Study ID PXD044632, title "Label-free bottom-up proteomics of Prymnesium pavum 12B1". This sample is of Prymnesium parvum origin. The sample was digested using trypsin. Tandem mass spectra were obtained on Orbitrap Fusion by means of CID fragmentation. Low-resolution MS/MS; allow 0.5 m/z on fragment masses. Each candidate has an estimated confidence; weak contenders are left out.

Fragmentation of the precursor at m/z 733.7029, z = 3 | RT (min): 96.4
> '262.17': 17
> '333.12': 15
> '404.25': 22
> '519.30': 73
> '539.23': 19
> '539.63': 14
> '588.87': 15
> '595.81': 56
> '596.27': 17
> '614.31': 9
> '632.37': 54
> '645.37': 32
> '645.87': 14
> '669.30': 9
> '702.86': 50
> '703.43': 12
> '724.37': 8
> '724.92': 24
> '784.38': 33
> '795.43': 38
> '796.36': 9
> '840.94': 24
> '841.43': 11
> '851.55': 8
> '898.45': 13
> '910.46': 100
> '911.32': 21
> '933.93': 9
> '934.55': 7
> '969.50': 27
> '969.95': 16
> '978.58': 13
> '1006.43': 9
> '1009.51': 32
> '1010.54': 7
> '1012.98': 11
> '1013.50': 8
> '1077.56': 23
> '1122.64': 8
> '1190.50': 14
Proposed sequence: LAAIEGDHQAALVDYIDAASR (confidence 99%)
Monoisotopic mass: 2198.0968 Da
Mass error: -4.5 ppm
Explained intensity: 81%
Bonds covered: 12 of 20
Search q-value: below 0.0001
Protein match: leucine--tRNA ligase (AB1Y20_018897, A0AB34JT32)
Organism: Prymnesium parvum
Annotation: y2 262.17, y3 333.12, y4 404.25, y5 519.30, b11 2+ 539.23, b12 2+ 595.81, y6-H2O 614.31, y6 632.37, b13 2+ 645.37, b14 2+ 702.86, b15 2+ 784.38, y7 795.43, y7 iso1 796.36, b16 2+ 840.94, y16 2+ 851.55, b17 2+ 898.45, y8 910.46, y8 iso1 911.32, b18 2+ 933.93, b19 2+ 969.50, b10 1006.43, y9 1009.51, y9 iso1 1010.54, b20 2+ 1012.98, b11 1077.56, y10 1122.64, b12 1190.50